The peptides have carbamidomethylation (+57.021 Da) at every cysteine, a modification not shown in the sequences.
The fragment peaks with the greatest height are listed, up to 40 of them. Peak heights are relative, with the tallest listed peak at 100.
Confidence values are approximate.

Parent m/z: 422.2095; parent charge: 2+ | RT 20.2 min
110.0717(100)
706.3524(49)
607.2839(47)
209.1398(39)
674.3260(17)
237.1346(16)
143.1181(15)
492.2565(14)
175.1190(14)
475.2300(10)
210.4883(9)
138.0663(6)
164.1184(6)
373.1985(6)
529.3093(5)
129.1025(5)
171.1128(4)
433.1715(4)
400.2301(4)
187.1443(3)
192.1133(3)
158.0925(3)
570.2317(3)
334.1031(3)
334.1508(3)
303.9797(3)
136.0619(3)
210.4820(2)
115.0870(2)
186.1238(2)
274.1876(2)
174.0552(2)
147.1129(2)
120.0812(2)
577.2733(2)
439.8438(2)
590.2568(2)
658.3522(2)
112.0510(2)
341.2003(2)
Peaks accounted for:
175.12: y1
274.19: y2
607.28: y5
706.35: y6
237.13: b2
570.23: b5
158.09: y1-NH3
590.26: y5-NH3
209.14: a2
334.10: MDS internal
433.17: VMDS internal
110.07: immonium H
Candidate: HVMDSVR, fair; or HVDMSVR, speculative

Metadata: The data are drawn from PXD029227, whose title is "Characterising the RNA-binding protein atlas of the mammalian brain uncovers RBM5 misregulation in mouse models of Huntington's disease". This sample is of Mus musculus origin. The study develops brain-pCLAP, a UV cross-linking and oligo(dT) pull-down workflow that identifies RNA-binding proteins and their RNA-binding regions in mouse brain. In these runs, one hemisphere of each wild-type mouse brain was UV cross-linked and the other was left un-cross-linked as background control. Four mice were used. Digest: trypsin. Peptides were fragmented with HCD.